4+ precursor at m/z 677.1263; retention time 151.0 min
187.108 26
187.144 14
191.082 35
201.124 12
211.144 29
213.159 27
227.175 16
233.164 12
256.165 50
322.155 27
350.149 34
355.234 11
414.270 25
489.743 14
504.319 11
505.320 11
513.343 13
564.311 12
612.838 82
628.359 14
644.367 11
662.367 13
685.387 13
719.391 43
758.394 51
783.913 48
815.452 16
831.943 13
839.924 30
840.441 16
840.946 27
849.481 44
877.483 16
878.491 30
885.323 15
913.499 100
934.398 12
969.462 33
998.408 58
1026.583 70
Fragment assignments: y5 = 644.367 | y9++ = 564.311 | y10++ +P = 612.838 | y11++ +V = 662.367 | y12++ +N = 719.391 | y13++ +E = 783.913 | b4 = 414.270 | b5 +V = 513.343 | b6 +N(deam) = 628.359 | b7 +G = 685.387 | b9 +ID = 913.499 | b10 +L = 1026.583 | y14-NH3++ = 831.943 | int SV = 187.108 | int LL = 227.175
Proposed peptides:
1. KSVVVN(deam)GIDLLENVPPRTENELLR (confidence 98%)
Molecular formula: C118H201N33O39; Calculated monoisotopic mass: 2704.4759 Da; Precursor error: +0.1 ppm; Explained intensity: 44%; Observed mass: 2704.476 Da; Order not shown by the fragments: K1-V4, I8-D9, P16-E19, N20-R24

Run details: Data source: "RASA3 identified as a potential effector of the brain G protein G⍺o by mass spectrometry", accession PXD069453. The material is from Mus musculus. Digestion enzyme: trypsin. The measurements were made on Q Exactive Plus.